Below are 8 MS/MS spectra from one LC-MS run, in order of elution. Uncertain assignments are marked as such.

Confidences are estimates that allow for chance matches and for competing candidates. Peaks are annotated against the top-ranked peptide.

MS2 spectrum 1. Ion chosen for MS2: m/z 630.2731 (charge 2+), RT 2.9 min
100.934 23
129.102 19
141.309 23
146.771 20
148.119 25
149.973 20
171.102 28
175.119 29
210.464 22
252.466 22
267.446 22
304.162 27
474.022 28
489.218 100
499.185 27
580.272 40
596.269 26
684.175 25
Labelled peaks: no ion series assigned
Best match: no peptide assigned
Neutral mass: 1258.532 Da

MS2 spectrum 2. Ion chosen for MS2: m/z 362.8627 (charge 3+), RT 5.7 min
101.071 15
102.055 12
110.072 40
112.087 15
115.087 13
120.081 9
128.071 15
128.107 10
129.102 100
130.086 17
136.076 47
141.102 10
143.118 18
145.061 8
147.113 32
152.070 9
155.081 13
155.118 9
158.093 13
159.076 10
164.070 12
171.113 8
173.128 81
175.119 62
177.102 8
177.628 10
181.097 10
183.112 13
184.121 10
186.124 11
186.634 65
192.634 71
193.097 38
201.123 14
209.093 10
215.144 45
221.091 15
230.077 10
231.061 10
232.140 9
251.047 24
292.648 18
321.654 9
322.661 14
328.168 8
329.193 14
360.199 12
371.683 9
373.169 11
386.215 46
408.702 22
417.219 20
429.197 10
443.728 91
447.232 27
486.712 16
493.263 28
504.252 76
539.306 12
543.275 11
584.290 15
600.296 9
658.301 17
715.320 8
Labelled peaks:
y7++: 443.728
a2+: 173.128
y1+: 175.119
y6++: 386.215
y8++: 493.263
imm Q: 101.071
imm R-NH3: 112.087
b2+: 201.123
y5++: 329.193
b2-H2O+: 183.112
y1-NH3+: 158.093
y4-NH3+: 539.306
Best match: TVDNTPQRR
How sure: 70%
Neutral mass: 1085.566 Da

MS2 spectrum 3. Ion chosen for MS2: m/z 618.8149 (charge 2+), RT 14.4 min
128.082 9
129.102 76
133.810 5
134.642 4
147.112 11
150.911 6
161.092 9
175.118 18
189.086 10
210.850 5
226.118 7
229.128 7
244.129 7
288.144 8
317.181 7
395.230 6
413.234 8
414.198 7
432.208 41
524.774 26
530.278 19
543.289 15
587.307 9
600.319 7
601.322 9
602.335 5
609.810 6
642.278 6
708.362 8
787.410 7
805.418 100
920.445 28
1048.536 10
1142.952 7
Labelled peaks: no ion series assigned
Best match: none found
Neutral mass: 1235.615 Da

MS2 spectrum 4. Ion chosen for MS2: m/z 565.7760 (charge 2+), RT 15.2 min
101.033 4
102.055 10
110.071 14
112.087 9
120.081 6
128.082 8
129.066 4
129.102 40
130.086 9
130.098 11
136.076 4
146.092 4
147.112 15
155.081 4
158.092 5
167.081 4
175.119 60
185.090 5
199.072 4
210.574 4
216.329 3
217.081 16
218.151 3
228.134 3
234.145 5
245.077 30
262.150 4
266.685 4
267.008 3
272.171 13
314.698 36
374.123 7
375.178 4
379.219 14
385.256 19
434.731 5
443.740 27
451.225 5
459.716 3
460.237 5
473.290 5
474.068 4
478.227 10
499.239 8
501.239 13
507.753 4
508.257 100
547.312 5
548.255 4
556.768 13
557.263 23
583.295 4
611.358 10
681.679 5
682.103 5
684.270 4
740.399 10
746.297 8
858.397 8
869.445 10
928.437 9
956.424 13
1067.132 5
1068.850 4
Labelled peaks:
y8++: 508.257
y1+: 175.119
y5++: 314.698
b2+: 245.077
y7++: 443.740
p-NH3++: 557.263
y3+: 385.256
a2+: 217.081
y6++: 379.219
p-H2O++: 556.768
b8+: 956.424
imm E: 102.055
y7-NH3+: 869.445
y6-NH3+: 740.399
y5-NH3+: 611.358
imm R-NH3: 112.087
a8+: 928.437
b6+: 746.297
b3+: 374.123
y7-H2O++: 434.731
y1-NH3+: 158.092
Best match: DEEESRPLR
How sure: 90%
Modified residues: none | Elemental formula: C45H75N15O19 | Precursor mass error: +1.0 ppm | Bonds covered: 6 of 8 | Neutral mass: 1129.537 Da | Residues the ladder does not order: S5-R6, P7-L8

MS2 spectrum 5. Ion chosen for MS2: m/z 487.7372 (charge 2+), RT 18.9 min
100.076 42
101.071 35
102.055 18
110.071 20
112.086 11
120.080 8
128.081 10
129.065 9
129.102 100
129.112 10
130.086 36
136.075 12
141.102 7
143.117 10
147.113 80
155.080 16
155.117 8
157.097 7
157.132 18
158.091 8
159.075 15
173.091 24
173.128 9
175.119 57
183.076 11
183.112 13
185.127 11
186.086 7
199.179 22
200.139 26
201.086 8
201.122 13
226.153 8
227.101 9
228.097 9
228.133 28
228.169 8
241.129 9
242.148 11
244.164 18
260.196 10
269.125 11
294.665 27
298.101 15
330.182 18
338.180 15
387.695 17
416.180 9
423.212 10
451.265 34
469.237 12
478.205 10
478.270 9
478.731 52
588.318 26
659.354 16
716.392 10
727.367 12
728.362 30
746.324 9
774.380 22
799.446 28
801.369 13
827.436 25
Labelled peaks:
y1+: 175.119
p-H2O++: 478.731
y3+: 451.265
y4++: 294.665
y4+: 588.318
a2+: 173.091
y6+: 774.380
imm H: 110.071
y5++: 330.182
a1+: 102.055
y6++: 387.695
y5+: 659.354
y2+: 338.180
b3-H2O+: 298.101
imm Y: 136.075
b2-H2O+: 183.076
imm R-NH3: 112.086
imm R: 129.112
y7++: 423.212
b2+: 201.086
y1-NH3+: 158.091
Best match: EADAHLYR
How sure: 99%
Modified residues: none | Elemental formula: C42H63N13O14 | Precursor mass error: -1.9 ppm | Bonds covered: 7 of 7 | Neutral mass: 973.460 Da | Residues the ladder does not order: none

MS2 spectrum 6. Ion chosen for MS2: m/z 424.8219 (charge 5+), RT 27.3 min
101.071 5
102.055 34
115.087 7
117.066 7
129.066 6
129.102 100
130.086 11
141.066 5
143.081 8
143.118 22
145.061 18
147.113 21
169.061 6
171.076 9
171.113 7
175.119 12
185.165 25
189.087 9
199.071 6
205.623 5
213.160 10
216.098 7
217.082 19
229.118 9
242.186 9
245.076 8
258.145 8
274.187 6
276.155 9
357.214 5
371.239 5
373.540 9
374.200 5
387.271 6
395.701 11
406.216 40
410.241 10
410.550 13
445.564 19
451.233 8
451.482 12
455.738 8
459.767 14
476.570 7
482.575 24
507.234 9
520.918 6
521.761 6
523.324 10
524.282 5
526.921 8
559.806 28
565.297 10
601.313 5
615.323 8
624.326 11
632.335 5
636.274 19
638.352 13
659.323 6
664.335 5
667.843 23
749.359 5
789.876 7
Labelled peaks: no ion series assigned
Best match: none found
Neutral mass: 2119.073 Da

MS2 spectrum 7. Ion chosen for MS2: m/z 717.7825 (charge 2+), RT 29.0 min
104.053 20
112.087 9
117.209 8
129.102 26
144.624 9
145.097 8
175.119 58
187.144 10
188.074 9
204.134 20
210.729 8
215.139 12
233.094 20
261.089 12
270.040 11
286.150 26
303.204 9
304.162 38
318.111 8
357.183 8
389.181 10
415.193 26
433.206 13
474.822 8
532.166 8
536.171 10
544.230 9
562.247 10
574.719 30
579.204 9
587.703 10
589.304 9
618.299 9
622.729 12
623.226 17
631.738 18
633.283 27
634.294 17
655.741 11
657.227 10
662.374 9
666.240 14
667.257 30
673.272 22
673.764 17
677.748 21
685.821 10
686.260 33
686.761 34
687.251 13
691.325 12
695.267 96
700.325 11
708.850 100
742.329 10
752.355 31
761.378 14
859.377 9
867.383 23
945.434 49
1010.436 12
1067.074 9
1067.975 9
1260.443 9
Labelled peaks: no ion series assigned
Best match: unknown
Neutral mass: 1433.550 Da

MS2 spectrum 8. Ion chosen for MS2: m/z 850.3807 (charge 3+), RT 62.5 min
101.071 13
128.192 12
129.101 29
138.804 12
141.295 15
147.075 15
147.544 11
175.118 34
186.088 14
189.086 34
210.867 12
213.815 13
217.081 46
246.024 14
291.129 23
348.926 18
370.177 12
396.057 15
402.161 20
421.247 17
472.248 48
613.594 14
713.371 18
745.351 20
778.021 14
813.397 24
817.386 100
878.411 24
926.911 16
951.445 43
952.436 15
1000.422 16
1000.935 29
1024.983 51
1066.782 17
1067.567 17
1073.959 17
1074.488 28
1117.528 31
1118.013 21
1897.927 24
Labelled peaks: no ion series assigned
Best match: not identified
Neutral mass: 2548.120 Da

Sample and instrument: The sample was prepared from Marchantia polymorpha. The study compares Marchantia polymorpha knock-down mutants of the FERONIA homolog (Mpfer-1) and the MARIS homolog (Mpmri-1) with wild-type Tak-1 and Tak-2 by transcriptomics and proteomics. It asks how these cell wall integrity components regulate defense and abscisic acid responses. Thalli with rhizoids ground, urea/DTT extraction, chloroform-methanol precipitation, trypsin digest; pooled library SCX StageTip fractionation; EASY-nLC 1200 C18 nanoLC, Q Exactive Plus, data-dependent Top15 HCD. Conditions of this sample: run type: fraction series; material: thallus with rhizoids; pooled conditions: Tak-1, Tak-2, Mpfer-1, Mpmri-1; extract: strong cation exchange fractionation; fraction: SCX fraction 7. Proteins were proteolysed with trypsin. Instrument: Q Exactive Plus, HCD.